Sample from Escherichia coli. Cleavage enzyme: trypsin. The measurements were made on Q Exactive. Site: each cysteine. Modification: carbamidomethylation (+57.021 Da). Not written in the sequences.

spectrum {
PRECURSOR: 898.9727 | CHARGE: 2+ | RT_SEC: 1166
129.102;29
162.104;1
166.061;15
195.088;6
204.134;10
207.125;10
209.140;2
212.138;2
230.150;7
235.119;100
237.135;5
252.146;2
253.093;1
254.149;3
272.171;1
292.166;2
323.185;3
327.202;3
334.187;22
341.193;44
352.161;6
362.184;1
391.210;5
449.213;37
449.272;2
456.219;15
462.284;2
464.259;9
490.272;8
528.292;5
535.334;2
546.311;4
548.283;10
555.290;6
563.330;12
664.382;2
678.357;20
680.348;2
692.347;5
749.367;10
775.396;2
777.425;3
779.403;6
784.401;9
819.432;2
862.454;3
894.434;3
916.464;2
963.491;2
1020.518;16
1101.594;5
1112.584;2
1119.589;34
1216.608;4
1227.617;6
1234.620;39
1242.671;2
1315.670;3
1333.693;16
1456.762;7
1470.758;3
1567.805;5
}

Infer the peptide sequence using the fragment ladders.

A neutral mass of 1795.931 Da follows from the precursor at m/z 898.9727 with charge 2+.

y series from the C-terminal end, starting value H2O + H+ (19.018):
y2 204.134: +185.116 = a mass that would fit G + K
y3 341.193: +137.059 = H
y4 456.219: +115.026 = D
y5 555.290: +99.071 = V
y6 692.347: +137.057 = H
y7 749.367: +57.020 = G
y8 862.454: +113.087 = L/I
y9 963.491: +101.037 = T
y10 1020.518: +57.027 = G
y11 1119.589: +99.071 = V
y12 1234.620: +115.031 = possibly D
y13 1333.693: +99.073 = V
y14 1470.758: +137.065 = H
y15 1567.805: +97.047 = P
Remainder from the last y ion to MH+: 229.13 = a mass that would fit K + T

b series (read from the N-terminus; start 1.007, a proton):
b2 230.150: +229.143 = a mass that would fit K + T
b3 327.202: +97.052 = P
b4 464.259: +137.057 = H
b5 563.330: +99.071 = V
b6 678.357: +115.027 = possibly D
b7 777.425: +99.068 = V
b 1242.671: +465.246 = residues left unassigned
b 1456.762: +214.091 = a mass that would fit D + V
Last b ion to whole peptide (MH+, less water): 322.17 = residues left unassigned

So far the sequence reads (229.143 Da)PHV(115.027 Da)VGTLGHVDH(185.116 Da), with masses in place of the unread parts. L = Leu or Ile.

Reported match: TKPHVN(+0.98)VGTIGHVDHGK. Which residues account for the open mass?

The gap of 229.143 is TK, calculated 229.143.
The gap of 115.027 is N(+0.98), calculated 115.027.
The gap of 185.116 is GK, calculated 185.116.
Total: 1795.933 Da calculated, 1795.931 Da from the precursor.

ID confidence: 99%
Explained peaks: y2+ 204.134, y3+ 341.193, y4+ 456.219, y5+ 555.290, y6+ 692.347, y7+ 749.367, y8+ 862.454, y9+ 963.491, y10+ 1020.518, y11+ 1119.589, y12+ 1234.620, y13+ 1333.693, y14+ 1470.758, y15+ 1567.805, y15++ 784.401, b2+ 230.150, b3+ 327.202, b4+ 464.259, b5+ 563.330, b6+ 678.357, b7+ 777.425, b12+ 1242.671, b14+ 1456.762, y1-H2O+ 129.102, y3-H2O+ 323.185, y12-H2O+ 1216.608, y13-H2O+ 1315.670, y15-H2O++ 775.396, b2-H2O+ 212.138, a5+ 535.334, internal-GH 195.088, internal-PH-CO 207.125, internal-HV-CO 209.140, internal-PH 235.119, internal-HV 237.135, internal-DH 253.093, internal-PHV 334.187, internal-HVN(+0.98) 352.161, internal-PHVN(+0.98) 449.213, internal-KPHV 462.284, internal-PHVN(+0.98)V 548.283